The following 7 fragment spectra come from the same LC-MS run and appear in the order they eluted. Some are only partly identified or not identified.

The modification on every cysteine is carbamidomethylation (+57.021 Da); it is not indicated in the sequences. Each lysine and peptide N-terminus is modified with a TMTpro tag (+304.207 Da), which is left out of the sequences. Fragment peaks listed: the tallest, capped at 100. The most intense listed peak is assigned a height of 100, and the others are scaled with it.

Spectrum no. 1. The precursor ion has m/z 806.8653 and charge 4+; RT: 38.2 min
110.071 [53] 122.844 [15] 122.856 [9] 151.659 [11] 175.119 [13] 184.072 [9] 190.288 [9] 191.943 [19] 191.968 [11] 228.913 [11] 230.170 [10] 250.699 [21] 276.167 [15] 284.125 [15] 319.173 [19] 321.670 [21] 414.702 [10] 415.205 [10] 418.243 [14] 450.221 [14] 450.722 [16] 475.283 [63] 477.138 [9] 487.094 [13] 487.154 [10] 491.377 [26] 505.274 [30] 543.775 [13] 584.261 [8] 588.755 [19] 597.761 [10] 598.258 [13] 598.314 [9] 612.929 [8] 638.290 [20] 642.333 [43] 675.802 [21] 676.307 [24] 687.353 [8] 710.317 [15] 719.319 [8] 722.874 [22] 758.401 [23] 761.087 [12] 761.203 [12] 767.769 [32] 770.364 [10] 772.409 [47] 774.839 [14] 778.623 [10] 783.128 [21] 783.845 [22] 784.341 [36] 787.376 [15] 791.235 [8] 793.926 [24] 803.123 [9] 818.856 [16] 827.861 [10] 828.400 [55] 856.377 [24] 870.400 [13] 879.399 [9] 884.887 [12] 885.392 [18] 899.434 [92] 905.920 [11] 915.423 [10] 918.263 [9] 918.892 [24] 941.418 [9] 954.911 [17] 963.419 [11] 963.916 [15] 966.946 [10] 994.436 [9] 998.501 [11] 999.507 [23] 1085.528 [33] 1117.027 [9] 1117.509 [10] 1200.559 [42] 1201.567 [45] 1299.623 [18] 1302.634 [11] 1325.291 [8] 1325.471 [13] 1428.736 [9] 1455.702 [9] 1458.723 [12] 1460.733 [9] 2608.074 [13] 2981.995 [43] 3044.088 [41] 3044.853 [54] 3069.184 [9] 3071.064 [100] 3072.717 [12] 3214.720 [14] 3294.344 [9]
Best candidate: TS[Phospho]PADHGGSVGSESGGSAVDSVAGEHSVSGR [0.80]; T[Phospho]SPADHGGSVGSESGGSAVDSVAGEHSVSGR [0.15]
The peaks do not settle the modification site.
Observed mass: 3223.432 Da
What each peak is for the leading candidate:
ion	m/z
y9	899.434
b2-H3PO4	475.283
y8	828.400
H immonium	110.071
y12+i	1201.567
y6	642.333
y12	1200.559
b13²⁺+i	784.341
y11	1085.528
y5	505.274
b5	856.377
b11²⁺+i	676.307
b17-H2O²⁺	918.892
b5-H3PO4	758.401
b13²⁺	783.845
b11²⁺	675.802
y6²⁺	321.670
b10-H2O²⁺	638.290
b9-H2O²⁺	588.755
y3	319.173
y13	1299.623
b18²⁺+i	963.916
b12-H2O²⁺	710.317
internal-PAD	284.125
y9²⁺	450.221
y4	418.243
b13-H2O²⁺	774.839
y1	175.119
b9²⁺+i	598.258
y10	998.501
b18²⁺	963.419
y8²⁺+i	415.205
y8²⁺	414.702
b9²⁺	597.761
b10-H3PO4²⁺	598.314
b12²⁺	719.319

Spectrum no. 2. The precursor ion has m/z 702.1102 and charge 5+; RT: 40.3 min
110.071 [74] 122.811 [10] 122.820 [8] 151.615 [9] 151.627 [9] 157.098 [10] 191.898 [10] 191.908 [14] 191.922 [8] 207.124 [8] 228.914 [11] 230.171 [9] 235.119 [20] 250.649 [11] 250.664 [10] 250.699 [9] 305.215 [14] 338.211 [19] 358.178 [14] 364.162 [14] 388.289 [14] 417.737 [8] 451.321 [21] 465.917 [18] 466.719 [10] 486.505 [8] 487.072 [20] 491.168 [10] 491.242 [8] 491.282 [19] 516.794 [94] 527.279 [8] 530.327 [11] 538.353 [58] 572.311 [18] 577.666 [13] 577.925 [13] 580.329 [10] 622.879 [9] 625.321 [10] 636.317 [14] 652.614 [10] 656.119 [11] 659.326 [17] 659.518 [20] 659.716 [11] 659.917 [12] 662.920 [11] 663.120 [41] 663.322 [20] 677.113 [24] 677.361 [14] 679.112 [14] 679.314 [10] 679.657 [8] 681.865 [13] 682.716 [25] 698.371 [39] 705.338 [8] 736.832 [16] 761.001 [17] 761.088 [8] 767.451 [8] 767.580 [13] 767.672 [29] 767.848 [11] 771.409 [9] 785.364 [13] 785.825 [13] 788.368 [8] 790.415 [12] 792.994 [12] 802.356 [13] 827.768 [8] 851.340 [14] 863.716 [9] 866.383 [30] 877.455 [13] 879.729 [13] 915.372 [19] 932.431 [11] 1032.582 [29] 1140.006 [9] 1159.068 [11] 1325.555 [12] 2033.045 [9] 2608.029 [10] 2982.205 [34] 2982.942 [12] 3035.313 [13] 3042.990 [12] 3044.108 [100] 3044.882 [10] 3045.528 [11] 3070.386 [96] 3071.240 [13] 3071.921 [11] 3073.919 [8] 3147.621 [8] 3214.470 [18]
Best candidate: DTDS[Phospho]TGS[Phospho]PDRDGMQPSPHEPPYHSK [0.60]; DTDST[Phospho]GS[Phospho]PDRDGMQPSPHEPPYHSK [0.15]; DTDS[Phospho]T[Phospho]GSPDRDGMQPSPHEPPYHSK [0.10]
The peaks do not settle the modification site.
Observed mass: 3505.515 Da
What each peak is for the leading candidate:
ion	m/z
y6²⁺	516.794
H immonium	110.071
y2	538.353
y9²⁺	698.371
y6	1032.582
y1	451.321
b14-H3PO4²⁺	915.372
y3²⁺	338.211
y7-H2O²⁺	572.311
y9³⁺	465.917
whole tag	305.215
internal-PHE	364.162
b3	636.317
b13-H3PO4²⁺	851.340
internal-PPY	358.178
b12-H3PO4²⁺	785.825
y11²⁺	790.415
y11³⁺	527.279
b4-H3PO4	705.338

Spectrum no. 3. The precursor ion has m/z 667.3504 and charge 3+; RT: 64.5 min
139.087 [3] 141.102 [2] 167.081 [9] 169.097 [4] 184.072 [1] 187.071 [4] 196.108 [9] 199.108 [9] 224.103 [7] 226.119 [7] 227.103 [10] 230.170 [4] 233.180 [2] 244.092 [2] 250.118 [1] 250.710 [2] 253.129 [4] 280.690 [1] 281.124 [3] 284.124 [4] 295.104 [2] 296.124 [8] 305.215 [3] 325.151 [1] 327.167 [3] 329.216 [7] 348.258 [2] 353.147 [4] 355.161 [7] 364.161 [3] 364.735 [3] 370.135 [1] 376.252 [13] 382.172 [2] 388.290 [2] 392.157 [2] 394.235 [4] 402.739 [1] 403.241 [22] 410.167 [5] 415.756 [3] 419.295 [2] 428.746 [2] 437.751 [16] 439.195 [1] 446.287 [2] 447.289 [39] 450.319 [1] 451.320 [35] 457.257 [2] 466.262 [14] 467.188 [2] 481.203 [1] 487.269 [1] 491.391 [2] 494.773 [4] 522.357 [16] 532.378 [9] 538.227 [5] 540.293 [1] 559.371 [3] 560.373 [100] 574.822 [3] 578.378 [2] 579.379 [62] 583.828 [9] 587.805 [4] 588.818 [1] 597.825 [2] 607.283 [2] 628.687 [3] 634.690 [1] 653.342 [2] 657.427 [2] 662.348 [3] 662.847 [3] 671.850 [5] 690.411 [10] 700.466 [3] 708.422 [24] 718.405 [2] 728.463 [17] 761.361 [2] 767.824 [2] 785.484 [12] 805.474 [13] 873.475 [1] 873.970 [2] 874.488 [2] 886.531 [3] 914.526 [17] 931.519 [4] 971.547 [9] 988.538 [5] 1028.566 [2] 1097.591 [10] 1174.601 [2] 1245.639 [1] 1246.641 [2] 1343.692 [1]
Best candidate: AALPAGEGGS[Phospho]PEGAK [0.99]
PTMs: phosphorylation on S10; Chemical formula: C71[13C]14H141N18[15N]4O30P; Monoisotopic mass: 1999.0273 Da; Precursor mass error: +1.1 ppm; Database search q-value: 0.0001; Observed mass: 1999.029 Da
What each peak is:
ion	m/z
b3	560.373
y3	579.379
b2	447.289
y1	451.320
y4	708.422
y5²⁺	403.241
b7	914.526
b5	728.463
y6-H3PO4²⁺	437.751
y2	522.357
y7-H3PO4²⁺	466.262
b1	376.252
y5	805.474
b6	785.484
b10-H3PO4	1097.591
y4-H2O	690.411
internal-PE	227.103
internal-PE-CO	199.108
b8	971.547
a3	532.378
internal-PAG	226.119
internal-PAGE	355.161
y12-H3PO4²⁺	671.850
y8-H3PO4	988.538
internal-PA	169.097
y5-H2O²⁺	394.235
y8-H3PO4²⁺	494.773
internal-PEG	284.124
y7-H3PO4	931.519
internal-GE	187.071
y10-H3PO4²⁺	587.805
whole tag	305.215
a7	886.531
a5	700.466
b4	657.427
a2	419.295
y6-H3PO4	874.488
y10-H3PO4	1174.601
a1	348.258
internal-GEG	244.092
internal-PA-CO	141.102
y11-H3PO4+i	1246.641
b9	1028.566
y11-H3PO4	1245.639
p-H3PO4³⁺	634.690

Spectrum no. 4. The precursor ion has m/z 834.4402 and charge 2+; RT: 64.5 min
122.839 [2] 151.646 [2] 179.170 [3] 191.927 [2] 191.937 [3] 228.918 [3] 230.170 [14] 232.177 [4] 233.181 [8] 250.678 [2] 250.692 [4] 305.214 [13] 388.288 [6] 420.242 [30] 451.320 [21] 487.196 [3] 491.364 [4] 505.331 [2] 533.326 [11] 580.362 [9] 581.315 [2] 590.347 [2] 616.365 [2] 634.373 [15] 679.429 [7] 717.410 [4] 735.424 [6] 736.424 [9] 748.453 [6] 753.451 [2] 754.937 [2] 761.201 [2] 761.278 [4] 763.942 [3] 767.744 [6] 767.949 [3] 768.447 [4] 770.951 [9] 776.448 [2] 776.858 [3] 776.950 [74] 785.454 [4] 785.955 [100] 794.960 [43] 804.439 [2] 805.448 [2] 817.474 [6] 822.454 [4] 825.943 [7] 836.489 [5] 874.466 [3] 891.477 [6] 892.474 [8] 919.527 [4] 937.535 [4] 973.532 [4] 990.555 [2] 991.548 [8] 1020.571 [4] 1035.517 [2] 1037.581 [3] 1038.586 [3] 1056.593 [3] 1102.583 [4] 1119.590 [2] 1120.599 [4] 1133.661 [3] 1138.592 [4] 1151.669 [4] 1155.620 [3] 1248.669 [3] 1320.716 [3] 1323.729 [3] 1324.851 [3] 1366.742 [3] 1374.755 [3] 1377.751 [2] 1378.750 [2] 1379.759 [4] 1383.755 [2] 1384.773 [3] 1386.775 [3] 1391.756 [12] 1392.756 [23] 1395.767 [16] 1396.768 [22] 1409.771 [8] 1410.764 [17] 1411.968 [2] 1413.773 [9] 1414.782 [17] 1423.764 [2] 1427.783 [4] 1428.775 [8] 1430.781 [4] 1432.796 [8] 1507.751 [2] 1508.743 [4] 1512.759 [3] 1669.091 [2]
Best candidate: DLTTSS[Phospho]VEK [0.98]
PTMs: phosphorylation on S6; Chemical formula: C56[13C]14H121N12[15N]4O27P; Monoisotopic mass: 1666.8676 Da; Precursor mass error: -1.0 ppm; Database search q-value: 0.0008; Observed mass: 1666.866 Da
What each peak is:
ion	m/z
b1	420.242
y1	451.320
b3	634.373
whole tag	305.214
b2	533.326
y2	580.362
y3	679.429
b4	735.424
y4-H3PO4	748.453
b6-H3PO4	891.477
b5	822.454
b4-H2O	717.410
p-H3PO4²⁺	785.454
y7-H3PO4+i	1038.586
y7-H3PO4	1037.581
a2	505.331
b3-H2O	616.365
b5-H2O	804.439
b8-H3PO4	1119.590

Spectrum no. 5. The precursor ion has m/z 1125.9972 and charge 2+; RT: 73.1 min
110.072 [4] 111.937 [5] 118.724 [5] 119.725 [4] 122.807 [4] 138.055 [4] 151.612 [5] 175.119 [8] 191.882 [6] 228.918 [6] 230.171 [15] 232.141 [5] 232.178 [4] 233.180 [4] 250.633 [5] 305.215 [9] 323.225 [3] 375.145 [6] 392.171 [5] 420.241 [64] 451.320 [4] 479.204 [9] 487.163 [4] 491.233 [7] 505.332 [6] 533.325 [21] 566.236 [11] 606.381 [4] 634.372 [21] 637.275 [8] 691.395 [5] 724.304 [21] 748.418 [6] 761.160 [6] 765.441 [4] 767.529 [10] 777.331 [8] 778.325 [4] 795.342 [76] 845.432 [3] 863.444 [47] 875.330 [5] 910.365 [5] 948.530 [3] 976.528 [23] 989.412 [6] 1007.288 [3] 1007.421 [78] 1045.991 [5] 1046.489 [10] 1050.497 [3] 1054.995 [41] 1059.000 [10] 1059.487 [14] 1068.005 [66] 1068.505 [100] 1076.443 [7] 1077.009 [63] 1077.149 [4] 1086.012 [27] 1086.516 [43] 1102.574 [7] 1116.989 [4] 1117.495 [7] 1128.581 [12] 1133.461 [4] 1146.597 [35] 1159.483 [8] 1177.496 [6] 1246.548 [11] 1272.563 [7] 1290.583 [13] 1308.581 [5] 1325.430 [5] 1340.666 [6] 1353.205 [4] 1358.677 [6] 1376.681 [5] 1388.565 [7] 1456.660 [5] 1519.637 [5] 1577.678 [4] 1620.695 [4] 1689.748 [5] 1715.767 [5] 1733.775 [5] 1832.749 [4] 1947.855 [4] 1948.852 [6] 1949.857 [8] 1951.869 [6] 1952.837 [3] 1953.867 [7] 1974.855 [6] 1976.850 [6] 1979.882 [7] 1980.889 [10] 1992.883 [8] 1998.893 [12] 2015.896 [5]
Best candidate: DLTGGDLTS[Phospho]PDASASSCGR [0.95]
PTMs: phosphorylation on S9; Chemical formula: C80[13C]7H145N24[15N]2O39PS; Monoisotopic mass: 2249.9796 Da; Precursor mass error: +0.1 ppm; Observed mass: 2249.980 Da
What each peak is:
ion	m/z
y10	1007.421
y8	795.342
b1	420.241
p-H3PO4²⁺	1077.009
b6	863.444
b9-H3PO4	1146.597
b7	976.528
b2	533.325
y7	724.304
b3	634.372
y13-H3PO4	1290.583
y5	566.236
whole tag	305.215
y4	479.204
y6	637.275
y8-H2O	777.331
y1	175.119
p-NH3²⁺	1117.495
y11-H3PO4	1076.443
y13	1388.565
y3-NH3	375.145
y12-H3PO4	1177.496
y10-H2O	989.412
b5	748.418
b11-H3PO4	1358.677
a2	505.332
y9	910.365
y16-H3PO4	1519.637
y18-H3PO4	1733.775
y3	392.171
y2	232.141
b11	1456.660
b4	691.395
p-H2O²⁺	1116.989
y17-H3PO4	1620.695
a3	606.381
b6-H2O	845.432
a7	948.530

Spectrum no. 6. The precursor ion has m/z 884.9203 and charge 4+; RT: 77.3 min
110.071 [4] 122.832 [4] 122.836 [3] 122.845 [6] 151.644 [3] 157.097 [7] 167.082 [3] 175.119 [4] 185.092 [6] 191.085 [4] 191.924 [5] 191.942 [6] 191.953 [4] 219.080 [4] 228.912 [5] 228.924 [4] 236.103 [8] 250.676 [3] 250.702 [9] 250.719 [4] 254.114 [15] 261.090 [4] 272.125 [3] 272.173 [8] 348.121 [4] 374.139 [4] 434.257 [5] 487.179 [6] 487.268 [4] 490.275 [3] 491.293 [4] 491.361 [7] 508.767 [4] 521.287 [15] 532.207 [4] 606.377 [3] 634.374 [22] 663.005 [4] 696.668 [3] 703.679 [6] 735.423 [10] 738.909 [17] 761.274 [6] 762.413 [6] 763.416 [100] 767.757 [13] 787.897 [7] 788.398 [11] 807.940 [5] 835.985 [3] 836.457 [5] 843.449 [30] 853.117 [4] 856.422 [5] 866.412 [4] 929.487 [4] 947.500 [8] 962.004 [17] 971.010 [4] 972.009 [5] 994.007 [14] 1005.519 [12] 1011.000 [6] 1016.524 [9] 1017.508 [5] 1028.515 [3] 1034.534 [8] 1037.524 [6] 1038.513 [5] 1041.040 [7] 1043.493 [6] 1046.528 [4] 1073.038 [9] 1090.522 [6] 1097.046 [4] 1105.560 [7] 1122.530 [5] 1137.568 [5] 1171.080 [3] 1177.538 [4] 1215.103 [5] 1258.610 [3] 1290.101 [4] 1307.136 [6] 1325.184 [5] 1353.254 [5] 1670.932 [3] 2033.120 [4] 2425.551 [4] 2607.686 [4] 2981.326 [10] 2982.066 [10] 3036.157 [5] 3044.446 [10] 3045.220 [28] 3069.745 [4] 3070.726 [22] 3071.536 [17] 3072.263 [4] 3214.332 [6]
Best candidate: ESLEPSSMEASPEM[Oxidation]HPPT[Phospho]RLSPQQAFPR [0.99]
PTMs: oxidation on M14 and phosphorylation on T18; Chemical formula: C142[13C]7H236N39[15N]2O52PS2; Monoisotopic mass: 3535.6438 Da; Precursor mass error: +2.4 ppm; Observed mass: 3535.652 Da
What each peak is:
ion	m/z
b4	763.416
y7	843.449
b3	634.374
y13-H3PO4²⁺	738.909
internal-PSS-H2O	254.114
b2	521.287
y17-H3PO4²⁺	994.007
y13²⁺+i	788.398
a4	735.423
y19-H3PO4²⁺	1073.038
b7-H2O	1016.524
b7	1034.534
y2	272.173
b6	947.500
y13²⁺	787.897
y18-H3PO4²⁺	1037.524
y20-H3PO4²⁺	1137.568
b1	434.257
y14²⁺	856.422
internal-PEM[Oxidation]	374.139
internal-SME	348.121
internal-PSSME	532.207
b6-H2O	929.487
y20-H2O²⁺	1177.538
H immonium	110.071
y23-H3PO4²⁺	1290.101
y1	175.119
internal-PSS	272.125
a3	606.377
y4	490.275

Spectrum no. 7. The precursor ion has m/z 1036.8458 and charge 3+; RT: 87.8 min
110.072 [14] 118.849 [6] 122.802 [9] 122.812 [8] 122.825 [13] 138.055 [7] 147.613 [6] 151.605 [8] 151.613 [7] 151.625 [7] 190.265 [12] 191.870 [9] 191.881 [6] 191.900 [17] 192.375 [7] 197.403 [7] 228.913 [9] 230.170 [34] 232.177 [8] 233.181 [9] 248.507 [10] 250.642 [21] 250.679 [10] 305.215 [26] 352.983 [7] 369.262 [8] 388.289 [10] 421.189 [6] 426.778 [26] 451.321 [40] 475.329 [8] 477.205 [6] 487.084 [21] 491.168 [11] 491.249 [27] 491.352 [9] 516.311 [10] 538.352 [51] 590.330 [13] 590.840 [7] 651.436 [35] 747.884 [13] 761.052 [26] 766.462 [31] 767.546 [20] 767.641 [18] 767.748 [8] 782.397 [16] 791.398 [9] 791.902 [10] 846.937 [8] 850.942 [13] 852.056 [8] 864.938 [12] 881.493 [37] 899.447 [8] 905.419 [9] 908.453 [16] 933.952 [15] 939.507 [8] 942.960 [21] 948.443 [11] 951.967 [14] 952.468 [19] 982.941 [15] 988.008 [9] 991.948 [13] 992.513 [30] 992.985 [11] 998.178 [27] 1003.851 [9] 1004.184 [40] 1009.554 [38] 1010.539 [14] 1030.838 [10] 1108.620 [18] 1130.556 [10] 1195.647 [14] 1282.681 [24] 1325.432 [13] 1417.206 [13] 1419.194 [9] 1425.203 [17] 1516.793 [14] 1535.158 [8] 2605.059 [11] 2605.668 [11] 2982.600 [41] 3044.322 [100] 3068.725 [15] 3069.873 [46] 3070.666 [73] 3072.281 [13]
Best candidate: KDS[Phospho]EEGEESFSSVQDDLSK [0.99]
PTMs: phosphorylation on S3; Chemical formula: C110[13C]21H210N25[15N]6O52P; Monoisotopic mass: 3107.5005 Da; Precursor mass error: +4.8 ppm; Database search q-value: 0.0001; Observed mass: 3107.516 Da
What each peak is:
ion	m/z
y2	538.352
y1	451.321
p-H3PO4³⁺	1004.184
y6	1009.554
y5	881.493
y3	651.436
y4	766.462
y6-NH3	992.513
b2²⁺	426.778
whole tag	305.215
y9	1282.681
b12-H3PO4²⁺+i	952.468
y7	1108.620
b11-H3PO4²⁺	908.453
b12-H3PO4²⁺	951.967
y8	1195.647
y11	1516.793
b5-H3PO4²⁺	590.330
b8-H3PO4²⁺	747.884
b12-H2O²⁺	991.948
b10-H3PO4²⁺	864.938
b11-H2O²⁺	948.443
b9-H3PO4²⁺+i	791.902
p-H2O³⁺	1030.838
b10-NH3²⁺	905.419
b9-H3PO4²⁺	791.398
b1²⁺	369.262

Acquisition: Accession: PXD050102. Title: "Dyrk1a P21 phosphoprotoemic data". The sample was sourced from Mus musculus. The study characterises knock-in mice carrying a human autism-linked Dyrk1a frameshift mutation (I48K) and tests whether early chronic lithium treatment rescues their phenotypes. Whole-brain phospho-proteomes were compared between wild-type and mutant mice, vehicle- or lithium-treated, at postnatal day 21. Only two fraction runs are deposited, so each run likely holds several conditions. Experimental condition: material: whole brain; time: postnatal day 21; extract: phosphopeptide immunoaffinity enrichment. Digestion of the proteins employed trypsin. Mass spectrometer: Orbitrap Fusion. Fragmentation method: HCD.